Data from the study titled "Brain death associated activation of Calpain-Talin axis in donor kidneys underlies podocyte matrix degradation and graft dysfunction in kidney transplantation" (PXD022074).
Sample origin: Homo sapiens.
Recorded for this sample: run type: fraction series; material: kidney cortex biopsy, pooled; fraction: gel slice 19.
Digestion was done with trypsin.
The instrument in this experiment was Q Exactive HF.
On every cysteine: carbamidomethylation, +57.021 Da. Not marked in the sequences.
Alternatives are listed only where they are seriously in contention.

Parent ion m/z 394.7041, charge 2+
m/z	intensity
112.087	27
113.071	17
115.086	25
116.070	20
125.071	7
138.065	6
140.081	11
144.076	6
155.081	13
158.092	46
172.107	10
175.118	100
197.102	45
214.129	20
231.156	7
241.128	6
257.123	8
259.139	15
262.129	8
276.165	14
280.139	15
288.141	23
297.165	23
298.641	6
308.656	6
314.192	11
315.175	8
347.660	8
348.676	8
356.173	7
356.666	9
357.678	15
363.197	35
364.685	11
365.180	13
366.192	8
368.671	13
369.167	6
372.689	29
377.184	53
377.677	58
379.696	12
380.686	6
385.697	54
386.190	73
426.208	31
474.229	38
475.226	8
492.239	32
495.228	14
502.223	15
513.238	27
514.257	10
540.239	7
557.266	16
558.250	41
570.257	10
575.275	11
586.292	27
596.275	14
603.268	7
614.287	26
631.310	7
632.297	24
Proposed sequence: TRGPSDR (moderate)
Neutral mass: 787.394 Da
Identified fragments:
175.118: y1
474.229: y4
315.175: b3
614.287: b6
158.092: y1-NH3
513.238: y5-H2O
257.123: y5-H2O 2+
241.128: b2-NH3
297.165: b3-H2O
596.275: b6-H2O
298.641: b6-H2O 2+
586.292: a6
385.697: prec-H2O 2+
386.190: prec-NH3 2+
112.087: imm(R-NH3)